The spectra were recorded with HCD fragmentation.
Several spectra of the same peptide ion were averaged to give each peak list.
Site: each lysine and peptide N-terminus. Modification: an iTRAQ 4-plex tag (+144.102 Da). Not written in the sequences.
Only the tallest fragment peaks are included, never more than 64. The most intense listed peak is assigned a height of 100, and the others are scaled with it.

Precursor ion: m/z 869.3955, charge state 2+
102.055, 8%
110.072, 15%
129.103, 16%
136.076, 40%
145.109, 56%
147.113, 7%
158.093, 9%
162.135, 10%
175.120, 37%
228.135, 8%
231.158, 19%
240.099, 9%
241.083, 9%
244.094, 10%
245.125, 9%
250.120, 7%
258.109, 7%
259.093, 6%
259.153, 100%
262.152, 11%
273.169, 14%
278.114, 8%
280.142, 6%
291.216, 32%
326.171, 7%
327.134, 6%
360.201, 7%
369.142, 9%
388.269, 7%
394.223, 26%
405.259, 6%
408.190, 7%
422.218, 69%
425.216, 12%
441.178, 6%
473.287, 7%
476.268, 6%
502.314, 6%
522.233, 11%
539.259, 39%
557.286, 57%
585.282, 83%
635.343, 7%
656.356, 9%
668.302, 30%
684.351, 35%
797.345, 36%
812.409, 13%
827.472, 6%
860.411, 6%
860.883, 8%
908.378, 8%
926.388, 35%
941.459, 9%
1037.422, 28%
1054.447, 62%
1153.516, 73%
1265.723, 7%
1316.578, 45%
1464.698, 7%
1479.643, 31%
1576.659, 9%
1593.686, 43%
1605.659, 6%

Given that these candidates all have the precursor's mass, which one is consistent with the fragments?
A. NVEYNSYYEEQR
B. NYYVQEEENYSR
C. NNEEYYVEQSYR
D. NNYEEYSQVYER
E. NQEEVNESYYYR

The peptide is NYYVQEEENYSR (B).

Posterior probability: 99%
Explained peaks: 259.15 = b1, 585.28 = b3, 1153.52 = y9, 422.22 = b2, 1054.45 = y8, 557.29 = a3, 145.11 = cleaved tag, 1316.58 = y10, 136.08 = immonium Y, 539.26 = y4, 175.12 = y1, 797.35 = y6, 926.39 = y7, 684.35 = b4, 1479.64 = y11, 668.30 = y5, 1037.42 = y8-NH3, 394.22 = a2, 231.16 = a1, 812.41 = b5, 425.22 = y3, 522.23 = y4-NH3, 262.15 = y2, 244.09 = internal EN, 941.46 = b6, 158.09 = y1-NH3, 241.08 = internal EE-H2O, 245.13 = y2-NH3, 656.36 = a4, 240.10 = internal QE-H2O, 278.11 = internal NY, 860.88 = parent-NH3++, 908.38 = y7-H2O, 228.14 = internal VQ, 102.06 = immonium E, 250.12 = internal NY-CO, 408.19 = y3-NH3, 258.11 = internal QE, 327.13 = internal YY, 259.09 = internal EE